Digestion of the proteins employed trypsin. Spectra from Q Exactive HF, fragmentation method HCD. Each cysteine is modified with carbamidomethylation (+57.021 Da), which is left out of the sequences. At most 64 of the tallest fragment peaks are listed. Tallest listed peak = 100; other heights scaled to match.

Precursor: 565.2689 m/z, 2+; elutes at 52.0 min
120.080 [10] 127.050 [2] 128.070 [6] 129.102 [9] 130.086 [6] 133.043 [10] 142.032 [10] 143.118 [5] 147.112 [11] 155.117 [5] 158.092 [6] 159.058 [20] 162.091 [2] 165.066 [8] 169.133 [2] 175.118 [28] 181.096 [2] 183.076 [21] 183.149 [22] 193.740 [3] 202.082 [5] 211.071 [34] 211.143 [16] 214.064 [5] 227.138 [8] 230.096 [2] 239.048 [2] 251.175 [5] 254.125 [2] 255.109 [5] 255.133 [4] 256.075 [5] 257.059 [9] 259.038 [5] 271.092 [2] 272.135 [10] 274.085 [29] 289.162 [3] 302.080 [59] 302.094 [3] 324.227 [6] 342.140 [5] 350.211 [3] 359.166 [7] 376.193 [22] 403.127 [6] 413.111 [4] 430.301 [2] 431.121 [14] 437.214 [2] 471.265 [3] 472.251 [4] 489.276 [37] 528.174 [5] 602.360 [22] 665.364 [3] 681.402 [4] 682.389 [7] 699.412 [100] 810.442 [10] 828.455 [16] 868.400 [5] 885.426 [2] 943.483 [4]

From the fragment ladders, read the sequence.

Charge 2+ and m/z 565.2689 put the neutral mass of the precursor at 1128.523 Da.

y series from the C-terminal end, starting value H2O + H+ (19.018):
y1 175.118: +156.100 = R
y2 289.162: +114.044 = N
y3 376.193: +87.031 = S
y4 489.276: +113.083 = L/I
y5 602.360: +113.084 = L/I
y6 699.412: +97.052 = P
y7 828.455: +129.043 = E
y8 943.483: +115.028 = D
Intact peptide (MH+) less the final y ion: 186.05 = a gap (could be A + D, or E + G, in either order)

Series: b; read from: N-terminus; start: a proton (1.007):
b ion 302.080: +301.073 = a gap, left open
b ion 431.121: +129.041 = E
b ion 528.174: +97.053 = P

These singly charged ions give only part of the sequence: <gap 186.05>DEPLLSNR. Mass does not tell L from I, so L stands for either.

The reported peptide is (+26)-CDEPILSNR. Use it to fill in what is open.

186.05 Da is (+26)-C(cam), whose residues add up to 186.046.
Total: 1128.523 Da calculated, 1128.523 Da from the precursor.

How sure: 90%
Annotation: immonium C(cam) (133.043), y1-17 (158.092), a1 (159.058), y1 (175.118), PI-28 internal (183.149), SN internal (202.082), PI internal (211.143), y2-17 (272.135), a2 (274.085), y2 (289.162), b2 (302.080), PIL internal (324.227), y6^2 (350.211), y3-17 (359.166), y3 (376.193), a3 (403.127), b3-18 (413.111), b3 (431.121), y4-18 (471.265), y4 (489.276), b4 (528.174), y5 (602.360), y6-18 (681.402), y6-17 (682.389), y6 (699.412), y7-18 (810.442), y7 (828.455), y8 (943.483)